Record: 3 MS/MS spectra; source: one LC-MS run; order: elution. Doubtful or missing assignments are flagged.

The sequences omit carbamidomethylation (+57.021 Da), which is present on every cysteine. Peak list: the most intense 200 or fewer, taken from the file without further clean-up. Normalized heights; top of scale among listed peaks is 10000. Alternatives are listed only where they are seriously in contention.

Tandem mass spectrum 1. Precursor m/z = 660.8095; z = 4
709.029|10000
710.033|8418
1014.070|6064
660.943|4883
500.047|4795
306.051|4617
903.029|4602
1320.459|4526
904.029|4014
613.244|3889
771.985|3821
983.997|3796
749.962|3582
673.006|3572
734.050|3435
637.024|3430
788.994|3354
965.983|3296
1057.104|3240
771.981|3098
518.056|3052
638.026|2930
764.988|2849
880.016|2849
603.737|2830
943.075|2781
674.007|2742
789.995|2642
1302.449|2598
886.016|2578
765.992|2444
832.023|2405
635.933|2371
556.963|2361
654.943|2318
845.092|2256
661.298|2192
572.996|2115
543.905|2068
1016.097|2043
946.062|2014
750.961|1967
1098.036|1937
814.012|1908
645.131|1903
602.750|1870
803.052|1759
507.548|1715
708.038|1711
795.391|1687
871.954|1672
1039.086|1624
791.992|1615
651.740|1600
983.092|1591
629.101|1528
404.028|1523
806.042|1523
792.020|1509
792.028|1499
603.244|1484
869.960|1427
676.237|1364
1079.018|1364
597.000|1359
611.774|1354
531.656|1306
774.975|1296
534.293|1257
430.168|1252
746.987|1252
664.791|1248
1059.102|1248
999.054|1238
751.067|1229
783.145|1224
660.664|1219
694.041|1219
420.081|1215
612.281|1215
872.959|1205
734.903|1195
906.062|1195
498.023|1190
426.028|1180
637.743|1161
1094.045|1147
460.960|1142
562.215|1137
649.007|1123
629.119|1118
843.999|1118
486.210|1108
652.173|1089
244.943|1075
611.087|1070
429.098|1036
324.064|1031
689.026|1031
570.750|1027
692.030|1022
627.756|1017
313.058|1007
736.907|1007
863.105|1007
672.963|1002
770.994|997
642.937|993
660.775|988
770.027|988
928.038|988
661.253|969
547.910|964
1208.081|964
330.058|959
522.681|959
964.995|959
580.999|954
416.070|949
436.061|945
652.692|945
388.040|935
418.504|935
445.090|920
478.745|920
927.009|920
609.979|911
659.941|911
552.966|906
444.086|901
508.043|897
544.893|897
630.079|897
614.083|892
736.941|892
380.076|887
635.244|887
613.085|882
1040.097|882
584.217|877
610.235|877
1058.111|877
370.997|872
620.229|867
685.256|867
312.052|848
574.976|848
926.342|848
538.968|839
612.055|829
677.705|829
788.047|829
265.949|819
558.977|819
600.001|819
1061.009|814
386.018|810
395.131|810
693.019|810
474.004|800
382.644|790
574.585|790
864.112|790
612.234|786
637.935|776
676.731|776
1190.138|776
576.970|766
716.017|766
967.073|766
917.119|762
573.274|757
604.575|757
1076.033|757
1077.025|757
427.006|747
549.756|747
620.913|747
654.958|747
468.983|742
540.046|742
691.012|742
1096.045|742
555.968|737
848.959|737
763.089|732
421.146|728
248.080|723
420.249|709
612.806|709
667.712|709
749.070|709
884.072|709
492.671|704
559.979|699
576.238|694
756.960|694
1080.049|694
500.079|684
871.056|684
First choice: no reliable match
Observed mass: 2639.209 Da

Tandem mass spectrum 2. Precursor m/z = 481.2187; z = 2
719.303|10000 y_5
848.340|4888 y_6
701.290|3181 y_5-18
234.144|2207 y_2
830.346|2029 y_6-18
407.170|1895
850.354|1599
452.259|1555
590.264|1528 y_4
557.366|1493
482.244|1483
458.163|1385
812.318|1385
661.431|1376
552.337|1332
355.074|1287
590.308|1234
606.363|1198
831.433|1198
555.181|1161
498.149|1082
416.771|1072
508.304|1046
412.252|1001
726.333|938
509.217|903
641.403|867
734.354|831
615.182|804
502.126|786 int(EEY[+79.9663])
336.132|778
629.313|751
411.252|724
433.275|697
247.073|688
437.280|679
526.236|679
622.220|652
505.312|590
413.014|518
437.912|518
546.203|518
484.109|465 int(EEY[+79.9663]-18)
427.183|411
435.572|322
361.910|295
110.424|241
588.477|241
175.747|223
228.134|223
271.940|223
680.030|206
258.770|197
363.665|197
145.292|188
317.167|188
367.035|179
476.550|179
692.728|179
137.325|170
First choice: IEEY[+79.9663]ISK (25%) or LEEY[+79.9663]ISK (25%)
The I/L forms fit the peaks equally well.
Observed mass: 960.423 Da

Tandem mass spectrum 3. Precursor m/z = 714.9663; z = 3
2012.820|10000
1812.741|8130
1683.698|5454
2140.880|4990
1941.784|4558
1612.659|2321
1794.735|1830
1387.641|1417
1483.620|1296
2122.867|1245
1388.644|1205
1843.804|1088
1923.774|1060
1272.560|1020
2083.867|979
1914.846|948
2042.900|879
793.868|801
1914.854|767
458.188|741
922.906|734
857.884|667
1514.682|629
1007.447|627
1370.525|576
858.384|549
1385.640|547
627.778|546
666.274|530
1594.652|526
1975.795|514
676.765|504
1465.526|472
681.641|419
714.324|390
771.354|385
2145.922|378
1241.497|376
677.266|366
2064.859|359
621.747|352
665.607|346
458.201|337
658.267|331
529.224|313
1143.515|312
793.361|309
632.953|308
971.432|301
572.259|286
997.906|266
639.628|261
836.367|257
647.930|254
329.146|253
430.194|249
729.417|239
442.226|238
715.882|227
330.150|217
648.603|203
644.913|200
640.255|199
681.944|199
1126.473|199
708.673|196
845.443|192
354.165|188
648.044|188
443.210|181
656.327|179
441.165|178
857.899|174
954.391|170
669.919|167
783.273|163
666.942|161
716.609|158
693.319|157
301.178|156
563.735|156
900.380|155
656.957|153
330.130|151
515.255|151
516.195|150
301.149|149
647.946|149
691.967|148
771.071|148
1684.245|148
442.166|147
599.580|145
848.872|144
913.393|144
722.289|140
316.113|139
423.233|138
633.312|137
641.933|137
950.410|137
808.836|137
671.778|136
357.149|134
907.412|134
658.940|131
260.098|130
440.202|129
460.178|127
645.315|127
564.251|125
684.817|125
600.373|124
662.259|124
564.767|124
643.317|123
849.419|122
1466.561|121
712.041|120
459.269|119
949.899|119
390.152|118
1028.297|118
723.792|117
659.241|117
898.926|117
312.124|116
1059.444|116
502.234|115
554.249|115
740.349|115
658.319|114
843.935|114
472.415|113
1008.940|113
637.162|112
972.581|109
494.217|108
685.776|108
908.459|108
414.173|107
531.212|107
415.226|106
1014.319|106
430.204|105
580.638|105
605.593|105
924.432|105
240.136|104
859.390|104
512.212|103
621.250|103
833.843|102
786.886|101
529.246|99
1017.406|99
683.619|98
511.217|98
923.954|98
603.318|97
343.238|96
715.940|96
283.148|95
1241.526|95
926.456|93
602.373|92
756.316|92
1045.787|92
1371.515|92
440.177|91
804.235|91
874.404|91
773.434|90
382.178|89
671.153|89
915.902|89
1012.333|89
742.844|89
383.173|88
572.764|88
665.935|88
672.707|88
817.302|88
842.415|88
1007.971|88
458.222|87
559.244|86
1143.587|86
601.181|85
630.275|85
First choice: no confident match
Observed mass: 2141.877 Da

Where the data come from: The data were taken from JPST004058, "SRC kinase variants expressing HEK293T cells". The specimen is from Homo sapiens. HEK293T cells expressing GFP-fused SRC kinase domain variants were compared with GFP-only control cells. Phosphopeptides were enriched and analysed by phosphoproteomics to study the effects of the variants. Sample conditions: strain: HEK293T; material: cell lysate; extract: TiO2 phosphopeptide enrichment. For digestion, trypsin was used.